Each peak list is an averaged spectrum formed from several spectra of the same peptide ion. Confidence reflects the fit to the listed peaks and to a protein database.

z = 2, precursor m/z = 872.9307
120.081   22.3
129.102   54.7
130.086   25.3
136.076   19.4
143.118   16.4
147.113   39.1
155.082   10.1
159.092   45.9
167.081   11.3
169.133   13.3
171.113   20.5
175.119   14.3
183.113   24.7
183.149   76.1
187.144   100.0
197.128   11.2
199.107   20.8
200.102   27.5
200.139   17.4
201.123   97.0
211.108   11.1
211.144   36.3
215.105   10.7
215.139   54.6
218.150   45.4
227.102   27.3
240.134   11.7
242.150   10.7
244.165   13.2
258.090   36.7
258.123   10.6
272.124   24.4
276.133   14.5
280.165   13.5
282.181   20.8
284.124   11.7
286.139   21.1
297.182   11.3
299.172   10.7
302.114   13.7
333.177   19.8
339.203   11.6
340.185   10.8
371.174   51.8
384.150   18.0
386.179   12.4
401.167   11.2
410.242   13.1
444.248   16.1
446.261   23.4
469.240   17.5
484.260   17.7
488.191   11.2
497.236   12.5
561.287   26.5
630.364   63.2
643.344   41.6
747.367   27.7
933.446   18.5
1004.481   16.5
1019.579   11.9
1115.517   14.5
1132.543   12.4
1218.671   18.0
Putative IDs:
1) VEVDGIQAWWDLDAK	85%
2) VEVN(deam)GIQAWWDLDAK	5%
Mods: none
Elemental formula: C80H117N19O25
Explained intensity: 37%
Bonds covered: 9 of 14
Labelled peaks under the best match:
120.081   22.3 = none
129.102   54.7 = y1-H2O
130.086   25.3 = y1-NH3
136.076   19.4 = none
143.118   16.4 = none
147.113   39.1 = y1
155.082   10.1 = none
159.092   45.9 = imm W
167.081   11.3 = none
169.133   13.3 = none
171.113   20.5 = none
175.119   14.3 = none
183.113   24.7 = none
183.149   76.1 = none
187.144   100.0 = none
197.128   11.2 = none
199.107   20.8 = none
200.102   27.5 = none
200.139   17.4 = y2-H2O
201.123   97.0 = a2
211.108   11.1 = b2-H2O
211.144   36.3 = none
215.105   10.7 = none
215.139   54.6 = none
218.150   45.4 = y2
227.102   27.3 = none
240.134   11.7 = none
242.150   10.7 = none
244.165   13.2 = none
258.090   36.7 = none
258.123   10.6 = none
272.124   24.4 = internal VDG
276.133   14.5 = none
280.165   13.5 = none
282.181   20.8 = none
284.124   11.7 = none
286.139   21.1 = internal DGI
297.182   11.3 = none
299.172   10.7 = internal GIQ
302.114   13.7 = none
333.177   19.8 = y3
339.203   11.6 = none
340.185   10.8 = none
371.174   51.8 = none
384.150   18.0 = none
386.179   12.4 = internal QAW
401.167   11.2 = internal EVDG
410.242   13.1 = none
444.248   16.1 = none
446.261   23.4 = y4
469.240   17.5 = none
484.260   17.7 = none
488.191   11.2 = internal WWD
497.236   12.5 = none
561.287   26.5 = y5
630.364   63.2 = none
643.344   41.6 = none
747.367   27.7 = y6
933.446   18.5 = y7
1004.481   16.5 = y8
1019.579   11.9 = none
1115.517   14.5 = y9-NH3
1132.543   12.4 = y9
1218.671   18.0 = none

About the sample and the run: The specimen is from Escherichia coli. Fragmentation method: HCD.